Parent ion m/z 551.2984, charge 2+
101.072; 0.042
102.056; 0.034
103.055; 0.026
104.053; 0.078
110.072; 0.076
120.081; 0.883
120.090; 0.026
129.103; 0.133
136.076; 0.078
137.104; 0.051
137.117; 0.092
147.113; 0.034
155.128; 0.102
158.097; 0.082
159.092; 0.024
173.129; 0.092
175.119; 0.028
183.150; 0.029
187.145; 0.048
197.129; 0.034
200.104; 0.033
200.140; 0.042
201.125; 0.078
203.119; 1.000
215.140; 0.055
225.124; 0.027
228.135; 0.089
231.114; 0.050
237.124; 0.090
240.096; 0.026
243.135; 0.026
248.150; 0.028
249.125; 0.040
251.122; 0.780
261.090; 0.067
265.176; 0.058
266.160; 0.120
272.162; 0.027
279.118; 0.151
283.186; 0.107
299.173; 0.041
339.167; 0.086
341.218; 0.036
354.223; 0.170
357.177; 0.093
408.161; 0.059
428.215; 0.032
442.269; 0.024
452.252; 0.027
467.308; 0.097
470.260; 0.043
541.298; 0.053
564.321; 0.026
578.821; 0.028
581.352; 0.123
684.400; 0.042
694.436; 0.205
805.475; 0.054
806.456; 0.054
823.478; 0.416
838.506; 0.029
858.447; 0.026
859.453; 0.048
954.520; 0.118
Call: FMELNLAQK[+8.0142]
Confidence: 99%
Molecular formula: C43[13C]6H80N10[15N]2O14S; Calculated mass: 1100.5780 Da; Bond coverage: 8 of 8; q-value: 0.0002; Measured neutral mass: 1100.582 Da
Marked peaks: 155.128 -> y1+ +K[+8.0142] | 283.186 -> y2+ +Q | 354.223 -> y3+ +A | 467.308 -> y4+ +L | 581.352 -> y5+ +N | 694.436 -> y6+ +L | 823.478 -> y7+ +E | 954.520 -> y8+ +M | 279.118 -> b2+ +FM | 408.161 -> b3+ +E | 137.117 -> y1-H2O+ | 265.176 -> y2-H2O+ | 266.160 -> y2-NH3+ | 564.321 -> y5-NH3+ | 805.475 -> y7-H2O+ | 806.456 -> y7-NH3+ | 251.122 -> a2+ | 200.104 -> int AQ | 200.140 -> int LN-CO | 215.140 -> int EL-CO | 225.124 -> int EL-H2O | 228.135 -> int LN | 243.135 -> int EL | 261.090 -> int ME | 299.173 -> int NLA | 339.167 -> int ELN-H2O | 341.218 -> int LNL | 357.177 -> int ELN | 470.260 -> int ELNL | 101.072 -> imm Q | 102.056 -> imm E | 104.053 -> imm M | 120.081 -> imm F

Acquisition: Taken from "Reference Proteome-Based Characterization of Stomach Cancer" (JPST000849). Species sampled: Homo sapiens. Sample conditions: strain: SNU-16; material: cells; health: stomach cancer; fraction: fraction 6. The protein sample was treated with trypsin for digestion. The mass spectrometer used was Q Exactive, with HCD as the fragmentation method.